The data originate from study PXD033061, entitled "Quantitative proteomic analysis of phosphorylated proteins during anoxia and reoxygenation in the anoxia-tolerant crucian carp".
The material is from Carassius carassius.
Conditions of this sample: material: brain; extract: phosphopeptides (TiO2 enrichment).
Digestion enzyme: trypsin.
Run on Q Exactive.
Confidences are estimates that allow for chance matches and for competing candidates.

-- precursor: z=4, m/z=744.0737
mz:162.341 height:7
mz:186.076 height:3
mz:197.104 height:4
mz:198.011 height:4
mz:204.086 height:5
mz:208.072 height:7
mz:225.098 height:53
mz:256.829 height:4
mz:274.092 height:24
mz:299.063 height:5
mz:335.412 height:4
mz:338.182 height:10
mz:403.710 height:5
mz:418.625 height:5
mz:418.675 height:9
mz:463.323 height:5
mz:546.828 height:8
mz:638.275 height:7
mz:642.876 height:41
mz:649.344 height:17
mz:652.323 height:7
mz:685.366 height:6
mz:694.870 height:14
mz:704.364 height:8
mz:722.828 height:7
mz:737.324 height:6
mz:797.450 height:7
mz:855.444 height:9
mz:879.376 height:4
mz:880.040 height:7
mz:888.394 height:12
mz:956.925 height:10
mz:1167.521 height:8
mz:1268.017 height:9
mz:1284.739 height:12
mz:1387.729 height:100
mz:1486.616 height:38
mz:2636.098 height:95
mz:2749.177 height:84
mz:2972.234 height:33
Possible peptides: {"SHITDSSGFEHSSSEGRDEFVENYEK": 0.60}
Neutral mass: 2972.266 Da
Peak labels: 197.104: a2 | 225.098: b2 | 338.182: b3 | 638.275: y16(3+) | 879.376: y23(3+) | 888.394: y15(2+) | 956.925: y16(2+) | 1268.017: b23(2+) | 2636.098: y23 | 2749.177: y24